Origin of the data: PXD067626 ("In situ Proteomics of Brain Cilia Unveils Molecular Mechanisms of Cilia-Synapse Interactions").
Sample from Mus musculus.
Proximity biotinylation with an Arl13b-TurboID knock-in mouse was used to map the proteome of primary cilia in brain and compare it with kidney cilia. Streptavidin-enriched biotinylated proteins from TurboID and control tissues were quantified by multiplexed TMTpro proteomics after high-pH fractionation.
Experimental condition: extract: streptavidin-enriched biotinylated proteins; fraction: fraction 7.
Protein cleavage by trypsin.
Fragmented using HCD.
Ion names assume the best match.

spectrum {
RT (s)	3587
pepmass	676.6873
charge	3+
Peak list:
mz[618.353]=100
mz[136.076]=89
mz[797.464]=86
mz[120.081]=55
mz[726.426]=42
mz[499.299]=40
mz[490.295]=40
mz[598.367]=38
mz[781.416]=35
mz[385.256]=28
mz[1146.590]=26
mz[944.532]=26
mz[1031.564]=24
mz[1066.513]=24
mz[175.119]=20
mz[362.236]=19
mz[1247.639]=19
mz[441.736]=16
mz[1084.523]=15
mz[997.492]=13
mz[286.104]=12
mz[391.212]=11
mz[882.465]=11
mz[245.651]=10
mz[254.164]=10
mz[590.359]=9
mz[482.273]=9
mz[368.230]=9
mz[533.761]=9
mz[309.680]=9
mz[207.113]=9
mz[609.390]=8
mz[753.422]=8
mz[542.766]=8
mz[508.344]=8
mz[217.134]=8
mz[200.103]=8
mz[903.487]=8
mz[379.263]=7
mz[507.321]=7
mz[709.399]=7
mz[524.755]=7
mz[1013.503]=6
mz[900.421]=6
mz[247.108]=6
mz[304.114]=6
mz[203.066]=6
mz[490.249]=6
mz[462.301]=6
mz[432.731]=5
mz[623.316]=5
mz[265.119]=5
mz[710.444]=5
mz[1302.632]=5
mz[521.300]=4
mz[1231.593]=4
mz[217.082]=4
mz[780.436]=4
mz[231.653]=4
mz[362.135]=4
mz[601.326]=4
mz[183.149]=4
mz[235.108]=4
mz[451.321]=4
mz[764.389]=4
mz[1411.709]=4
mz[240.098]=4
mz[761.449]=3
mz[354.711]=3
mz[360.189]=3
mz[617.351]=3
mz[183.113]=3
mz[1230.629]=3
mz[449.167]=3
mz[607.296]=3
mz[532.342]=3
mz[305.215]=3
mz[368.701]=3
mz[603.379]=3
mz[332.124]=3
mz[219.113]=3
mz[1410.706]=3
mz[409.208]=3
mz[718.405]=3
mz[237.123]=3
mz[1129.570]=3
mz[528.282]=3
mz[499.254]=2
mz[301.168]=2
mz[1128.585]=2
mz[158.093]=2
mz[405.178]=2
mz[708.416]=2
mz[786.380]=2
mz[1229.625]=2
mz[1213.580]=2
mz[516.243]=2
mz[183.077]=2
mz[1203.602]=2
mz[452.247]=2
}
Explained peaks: 120.08: immonium F; 136.08: immonium Y; 158.09: y1-NH3; 175.12: y1; 200.10: internal AQ; 203.07: internal DS; 207.11: internal SF-CO; 217.08: internal TD; 219.11: internal FA; 235.11: internal SF; 237.12: internal YT-CO; 247.11: internal YT-H2O; 265.12: internal YT; 286.10: internal TDS-H2O; 304.11: internal TDS; 305.22: cleaved tag; 362.24: b1; 368.23: y3-NH3; 385.26: y3; 462.30: a2; 482.27: y4-NH3; 490.30: b2; 499.30: y4; 590.36: a3; 598.37: y5; 601.33: b3-NH3; 618.35: b3; 709.40: y6-NH3; 726.43: y6; 753.42: a4; 764.39: b4-NH3; 780.44: y7-NH3; 781.42: b4; 797.46: y7; 882.47: b5; 944.53: y8; 997.49: b6; 1031.56: y9; 1066.51: b7-H2O; 1084.52: b7; 1128.59: y10-H2O; 1129.57: y10-NH3; 1146.59: y10; 1203.60: a8; 1213.58: b8-H2O; 1229.63: y11-H2O; 1231.59: b8; 1247.64: y11; 1302.63: b9; 1410.71: y12; 1411.71: y12 iso1
Top hit: (tmtpro)-GQQYTDSFAQVNPLR (prob. 0.99)
Formula: C83[13C]7H139N23[15N]2O28
Precursor mass error: +0.2 ppm
Explained intensity: 79%
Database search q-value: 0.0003
Measured neutral mass: 2027.040 Da